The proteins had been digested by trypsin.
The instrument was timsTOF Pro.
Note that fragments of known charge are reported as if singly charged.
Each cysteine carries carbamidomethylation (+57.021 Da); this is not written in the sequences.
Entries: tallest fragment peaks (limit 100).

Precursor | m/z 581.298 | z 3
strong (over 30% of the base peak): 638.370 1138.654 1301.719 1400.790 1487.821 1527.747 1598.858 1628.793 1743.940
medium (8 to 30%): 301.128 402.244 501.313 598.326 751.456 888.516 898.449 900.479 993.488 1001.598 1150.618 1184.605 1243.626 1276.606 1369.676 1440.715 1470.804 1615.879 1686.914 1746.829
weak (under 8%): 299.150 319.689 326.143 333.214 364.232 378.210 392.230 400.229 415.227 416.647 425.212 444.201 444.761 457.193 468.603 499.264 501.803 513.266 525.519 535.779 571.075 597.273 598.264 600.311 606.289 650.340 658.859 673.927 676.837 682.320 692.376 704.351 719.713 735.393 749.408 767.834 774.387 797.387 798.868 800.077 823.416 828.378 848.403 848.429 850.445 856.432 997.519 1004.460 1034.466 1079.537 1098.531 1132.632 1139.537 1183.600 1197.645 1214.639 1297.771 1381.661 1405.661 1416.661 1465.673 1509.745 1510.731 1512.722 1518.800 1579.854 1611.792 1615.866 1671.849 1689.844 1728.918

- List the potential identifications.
  ITSAWWVYHHQVSK, 0.99

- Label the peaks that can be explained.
  y13	1628.79
y12	1527.75
y10	1369.68
y7	898.45
y5	598.33
y11	1440.72
y8	997.52
y12-17	1510.73
y6	735.39
y3	333.21
y8^2+	499.26
y9	1183.60
int AWW	444.20
y12-18	1509.75

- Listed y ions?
  y3, y5, y6, y7, y8, y9, y10, y11, y12 and y13.

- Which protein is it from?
  Ribosome quality control complex subunit NEMF (Nemf, Q8CCP0), residues 607 to 620.

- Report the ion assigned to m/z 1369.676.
  mz=1369.676; ion=y10; description=the last 10 residues (WWVYHHQVSK), charge 1+

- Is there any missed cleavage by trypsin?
  None.